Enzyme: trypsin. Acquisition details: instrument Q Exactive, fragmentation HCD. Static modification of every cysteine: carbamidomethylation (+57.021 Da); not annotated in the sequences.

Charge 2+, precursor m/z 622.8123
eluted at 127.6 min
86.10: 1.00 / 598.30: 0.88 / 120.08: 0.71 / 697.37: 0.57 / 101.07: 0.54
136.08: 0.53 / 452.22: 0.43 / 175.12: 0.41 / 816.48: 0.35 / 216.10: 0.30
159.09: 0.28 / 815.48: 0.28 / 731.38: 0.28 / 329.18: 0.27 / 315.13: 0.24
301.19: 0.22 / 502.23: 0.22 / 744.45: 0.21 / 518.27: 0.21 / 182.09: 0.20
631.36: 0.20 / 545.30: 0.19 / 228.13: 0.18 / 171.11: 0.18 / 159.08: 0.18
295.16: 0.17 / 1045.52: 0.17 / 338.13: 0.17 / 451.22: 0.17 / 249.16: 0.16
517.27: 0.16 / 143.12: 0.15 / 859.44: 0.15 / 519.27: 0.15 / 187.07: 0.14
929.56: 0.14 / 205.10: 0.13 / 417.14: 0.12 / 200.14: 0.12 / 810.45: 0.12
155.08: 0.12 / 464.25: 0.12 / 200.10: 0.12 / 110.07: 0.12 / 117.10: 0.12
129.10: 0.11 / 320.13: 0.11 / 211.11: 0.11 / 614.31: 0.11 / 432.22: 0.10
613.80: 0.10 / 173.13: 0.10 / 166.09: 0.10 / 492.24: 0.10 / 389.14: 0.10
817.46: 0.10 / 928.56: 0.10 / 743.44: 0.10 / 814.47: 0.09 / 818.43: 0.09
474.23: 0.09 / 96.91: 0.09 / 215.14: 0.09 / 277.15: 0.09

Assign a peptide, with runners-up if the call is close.
1. QAWQWLQER	99%

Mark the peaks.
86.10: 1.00 immonium L/I / 598.30: 0.88 unknown / 120.08: 0.71 unknown / 697.37: 0.57 unknown / 101.07: 0.54 a1
136.08: 0.53 unknown / 452.22: 0.43 unknown / 175.12: 0.41 y1 / 816.48: 0.35 unknown / 216.10: 0.30 unknown
159.09: 0.28 immonium W / 815.48: 0.28 unknown / 731.38: 0.28 y5 / 329.18: 0.27 unknown / 315.13: 0.24 unknown
301.19: 0.22 unknown / 502.23: 0.22 unknown / 744.45: 0.21 unknown / 518.27: 0.21 unknown / 182.09: 0.20 b2-18
631.36: 0.20 unknown / 545.30: 0.19 y4 / 228.13: 0.18 unknown / 171.11: 0.18 unknown / 159.08: 0.18 unknown
295.16: 0.17 unknown / 1045.52: 0.17 y7 / 338.13: 0.17 unknown / 451.22: 0.17 unknown / 249.16: 0.16 unknown
517.27: 0.16 unknown / 143.12: 0.15 unknown / 859.44: 0.15 y6 / 519.27: 0.15 unknown / 187.07: 0.14 unknown
929.56: 0.14 unknown / 205.10: 0.13 unknown / 417.14: 0.12 unknown / 200.14: 0.12 unknown / 810.45: 0.12 unknown
155.08: 0.12 unknown / 464.25: 0.12 unknown / 200.10: 0.12 b2 / 110.07: 0.12 unknown / 117.10: 0.12 unknown
129.10: 0.11 unknown / 320.13: 0.11 unknown / 211.11: 0.11 unknown / 614.31: 0.11 WQWL internal / 432.22: 0.10 y3
613.80: 0.10 prec-18^2+ / 173.13: 0.10 unknown / 166.09: 0.10 unknown / 492.24: 0.10 unknown / 389.14: 0.10 unknown
817.46: 0.10 unknown / 928.56: 0.10 unknown / 743.44: 0.10 unknown / 814.47: 0.09 unknown / 818.43: 0.09 unknown
474.23: 0.09 unknown / 96.91: 0.09 unknown / 215.14: 0.09 unknown / 277.15: 0.09 unknown
Likely co-fragmented peptide: DAQIAIIPSASR, 2+, precursor 621.35. Ions: b2 187.07, b3 315.13, y5 517.27, y7 743.44, y8 814.47